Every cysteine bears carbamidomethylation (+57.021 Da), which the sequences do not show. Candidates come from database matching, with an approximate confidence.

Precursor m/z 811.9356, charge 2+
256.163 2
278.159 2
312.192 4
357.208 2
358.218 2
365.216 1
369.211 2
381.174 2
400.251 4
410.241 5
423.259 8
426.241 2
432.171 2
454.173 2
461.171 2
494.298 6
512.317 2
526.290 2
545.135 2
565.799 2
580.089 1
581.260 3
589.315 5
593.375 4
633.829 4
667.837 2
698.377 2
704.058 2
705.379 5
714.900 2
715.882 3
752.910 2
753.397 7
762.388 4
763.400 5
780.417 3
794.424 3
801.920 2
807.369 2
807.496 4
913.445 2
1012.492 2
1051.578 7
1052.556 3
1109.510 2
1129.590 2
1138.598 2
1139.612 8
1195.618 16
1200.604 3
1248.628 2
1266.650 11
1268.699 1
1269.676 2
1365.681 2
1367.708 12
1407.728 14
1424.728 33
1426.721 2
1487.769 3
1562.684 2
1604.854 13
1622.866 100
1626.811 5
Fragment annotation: 423.259 (y3 +YLK); 494.298 (y4 +A); 593.375 (y5 +V); 807.496 (y6 +K[+86.0368]); 1051.578 (y8 +DE); 526.290 (y8++); 1138.598 (y9 +S); 1195.618 (y10 +G); 1266.650 (y11 +A); 633.829 (y11++); 1367.708 (y12 +T); 1424.728 (y13 +G); 762.388 (y14++ +V); 256.163 (b3 +VVG); 357.208 (b4 +T); 1129.590 (b11); 1200.604 (b12 +A); 589.315 (y10-H2O++); 1248.628 (y11-H2O); 1407.728 (y13-NH3); 753.397 (y14-H2O++); 410.241 (b5-H2O); 1012.492 (b10-H2O); 1622.866 (precursor)
Peptide candidates:
1. VVGTAGSDEK[+86.0368]VAYLK (confidence 90%)
Molecular formula: C72H119N17O25
Theoretical neutral mass: 1621.8563 Da
Precursor mass error: +0.2 ppm
Intensity explained: 69%
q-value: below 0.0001
Protein: Prostaglandin reductase 1 (Ptgr1, Q91YR9)
Neutral mass: 1621.857 Da
Residues the ladder does not order: D8-E9, Y13-K15

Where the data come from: The sample originates from Mus musculus. Experimental condition: material: kidney. The digesting enzyme was trypsin. The mass spectrometer was timsTOF Pro. Fragment m/z values are singly charged equivalents where a charge could be assigned, and as recorded otherwise.